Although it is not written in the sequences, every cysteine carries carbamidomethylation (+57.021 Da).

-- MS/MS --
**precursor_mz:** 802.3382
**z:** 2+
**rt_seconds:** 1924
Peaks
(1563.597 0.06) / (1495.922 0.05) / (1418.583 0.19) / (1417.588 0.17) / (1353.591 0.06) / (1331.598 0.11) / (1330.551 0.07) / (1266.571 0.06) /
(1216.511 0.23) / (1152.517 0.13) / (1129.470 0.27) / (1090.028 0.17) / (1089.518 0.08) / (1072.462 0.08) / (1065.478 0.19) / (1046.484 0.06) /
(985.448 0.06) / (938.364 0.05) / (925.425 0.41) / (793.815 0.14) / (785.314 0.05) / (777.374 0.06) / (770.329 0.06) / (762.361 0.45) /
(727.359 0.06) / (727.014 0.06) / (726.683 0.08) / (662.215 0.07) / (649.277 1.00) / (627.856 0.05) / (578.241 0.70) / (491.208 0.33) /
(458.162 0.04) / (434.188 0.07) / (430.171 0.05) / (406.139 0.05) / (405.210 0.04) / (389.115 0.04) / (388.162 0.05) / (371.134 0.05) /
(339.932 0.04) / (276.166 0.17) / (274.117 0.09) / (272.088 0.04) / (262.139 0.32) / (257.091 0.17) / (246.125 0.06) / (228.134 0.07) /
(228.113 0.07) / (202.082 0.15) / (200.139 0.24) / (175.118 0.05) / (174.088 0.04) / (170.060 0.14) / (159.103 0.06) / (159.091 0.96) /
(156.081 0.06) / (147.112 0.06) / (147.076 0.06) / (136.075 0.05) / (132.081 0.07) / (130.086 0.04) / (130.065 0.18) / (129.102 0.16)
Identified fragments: 147.112 -> y1+ +K; 262.139 -> y2+ +D; 434.188 -> y4+ +GD; 491.208 -> y5+ +G; 578.241 -> y6+ +S; 649.277 -> y7+ +A; 762.361 -> y8+ +L; 925.425 -> y9+ +Y; 1072.462 -> y10+ +M[Oxidation]; 1129.470 -> y11+ +G; 1216.511 -> y12+ +S; 1330.551 -> y13+ +N; 1417.588 -> y14+ +S; 274.117 -> b2+ +WS; 388.162 -> b3+ +N; 129.102 -> y1-H2O+; 130.086 -> y1-NH3+; 1065.478 -> y11-CH4SO+; 1152.517 -> y12-CH4SO+; 1353.591 -> y14-CH4SO+; 371.134 -> b3-NH3+; 458.162 -> b4-NH3+; 938.364 -> b8-NH3+; 246.125 -> a2+; 174.088 -> int(SN-CO); 202.082 -> int(SN); 406.139 -> int(NSGM[Oxidation]); 136.075 -> Imm-Y; 159.091 -> Imm-W; 1418.583 -> y14+ iso1
ID: WSNSGM[Oxidation]YLASGGDDK
Estimated probability: 0.99
Modifications: oxidation on M6 | Formula: C67H98N18O26S | Calculated mass: 1602.6620 Da | Mass error: -0.1 ppm | Intensity explained: 70% | Backbone bonds with an ion: 13 of 14 | Protein: Protein HIRA (HIRA, P54198) | Protein positions: 78-92 | Organism: Homo sapiens

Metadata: organism=Homo sapiens. Conditions of this sample: strain: K562; treatment: none (nuclear proteome); extract: nuclear extract, FASP digest; method: label-free, SAX fractionation; fraction: SAX pH 4. Digestion protease: trypsin. Precursor fragmentation: HCD.